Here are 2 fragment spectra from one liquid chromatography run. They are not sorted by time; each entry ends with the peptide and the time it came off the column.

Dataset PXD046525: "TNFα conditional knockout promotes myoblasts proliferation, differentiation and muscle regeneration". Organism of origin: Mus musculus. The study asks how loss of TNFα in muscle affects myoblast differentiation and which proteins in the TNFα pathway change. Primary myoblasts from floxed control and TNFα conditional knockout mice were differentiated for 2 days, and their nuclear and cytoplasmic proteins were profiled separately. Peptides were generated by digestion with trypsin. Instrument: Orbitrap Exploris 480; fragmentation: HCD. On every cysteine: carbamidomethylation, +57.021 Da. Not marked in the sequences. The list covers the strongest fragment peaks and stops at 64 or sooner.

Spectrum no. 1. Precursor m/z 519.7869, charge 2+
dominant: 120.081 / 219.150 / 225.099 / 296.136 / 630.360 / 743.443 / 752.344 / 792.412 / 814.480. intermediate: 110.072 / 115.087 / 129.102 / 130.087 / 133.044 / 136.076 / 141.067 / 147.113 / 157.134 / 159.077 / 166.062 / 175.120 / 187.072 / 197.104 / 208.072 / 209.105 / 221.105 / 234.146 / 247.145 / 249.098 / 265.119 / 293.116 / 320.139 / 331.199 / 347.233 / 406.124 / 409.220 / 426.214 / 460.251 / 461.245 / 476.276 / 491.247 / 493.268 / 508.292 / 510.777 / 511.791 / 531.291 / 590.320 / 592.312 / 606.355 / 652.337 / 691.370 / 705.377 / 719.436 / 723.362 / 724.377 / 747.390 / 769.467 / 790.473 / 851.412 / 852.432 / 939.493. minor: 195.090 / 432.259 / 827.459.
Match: SHALVAGIDR - high
Assigned peaks:
110.072 → immonium H
175.120 → y1
197.104 → a2
209.105 → HA internal
225.099 → b2
296.136 → b3
409.220 → b4
460.251 → y4
476.276 → y9(2+)
508.292 → b5
531.291 → y5
630.360 → y6
743.443 → y7
814.480 → y8
Recorded at 19.1 min

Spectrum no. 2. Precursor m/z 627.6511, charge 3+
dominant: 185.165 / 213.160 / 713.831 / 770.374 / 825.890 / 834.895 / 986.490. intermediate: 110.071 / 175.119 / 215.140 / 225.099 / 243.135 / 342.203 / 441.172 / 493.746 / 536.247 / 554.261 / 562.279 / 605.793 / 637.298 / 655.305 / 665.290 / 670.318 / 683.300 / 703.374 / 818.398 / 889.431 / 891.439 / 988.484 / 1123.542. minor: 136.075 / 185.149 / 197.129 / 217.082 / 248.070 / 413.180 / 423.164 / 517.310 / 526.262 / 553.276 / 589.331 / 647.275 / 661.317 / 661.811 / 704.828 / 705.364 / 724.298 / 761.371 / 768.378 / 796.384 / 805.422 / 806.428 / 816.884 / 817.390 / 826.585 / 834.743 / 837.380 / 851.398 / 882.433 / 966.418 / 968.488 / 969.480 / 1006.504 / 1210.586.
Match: VLELSESHPAN[+0.9840]GEQTIR - high
Assigned peaks:
110.071 → immonium H
175.119 → y1
185.165 → a2
197.129 → TI-18 internal
213.160 → b2
215.140 → TI internal
217.082 → SE internal
225.099 → SH internal
243.135 → LE internal
342.203 → b3
441.172 → SESH internal
493.746 → y9(2+)
517.310 → y4
553.276 → y10-18(2+)
562.279 → y10(2+)
605.793 → y11(2+)
661.317 → y12-18(2+)
670.318 → y12(2+)
703.374 → y6
704.828 → y13-18(2+)
713.831 → y13(2+)
761.371 → y14-18(2+)
770.374 → y14(2+)
818.398 → y7
825.890 → y15-18(2+)
834.895 → y15(2+)
882.433 → y16-18(2+)
889.431 → y8
891.439 → y16(2+)
968.488 → y9-18
986.490 → y9
1123.542 → y10
1210.586 → y11
Recorded at 31.8 min